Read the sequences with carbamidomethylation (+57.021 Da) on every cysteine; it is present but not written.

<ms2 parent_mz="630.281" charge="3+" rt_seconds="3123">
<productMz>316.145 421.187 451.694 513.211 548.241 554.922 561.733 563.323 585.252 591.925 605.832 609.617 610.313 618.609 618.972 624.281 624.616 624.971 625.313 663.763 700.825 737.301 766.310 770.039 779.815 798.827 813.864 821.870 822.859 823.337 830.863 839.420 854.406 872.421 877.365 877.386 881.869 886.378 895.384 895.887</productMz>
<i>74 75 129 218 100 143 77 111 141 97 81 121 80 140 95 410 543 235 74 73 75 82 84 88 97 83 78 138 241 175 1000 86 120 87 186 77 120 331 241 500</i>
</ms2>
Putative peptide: VESGKLEEDWDFTAPK with a calcium ion in place of two protons (+37.947 Da); the site is not settled
Match confidence: 0.90
Other contenders: -
Neutral mass: 1887.821 Da
Peak assignments:
* 316.145 = b3+
* 451.694 = y7++
* 563.323 = y5+
* 624.281 = precursor-H2O+++
* 624.616 = precursor-NH3+++
* 663.763 = b11++
* 737.301 = b12++
* 821.870 = y14-H2O++
* 823.337 = b14++
* 830.863 = y14++
* 872.421 = b8+
* 886.378 = y15-H2O++
* 895.384 = y15++
* 895.887 = y15++ iso1

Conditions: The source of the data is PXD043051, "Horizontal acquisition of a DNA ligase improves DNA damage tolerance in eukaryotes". Sample species: Adineta vaga. Experimental condition: material: whole animal soluble protein extract. Protease used: trypsin. Source instrument: timsTOF Pro.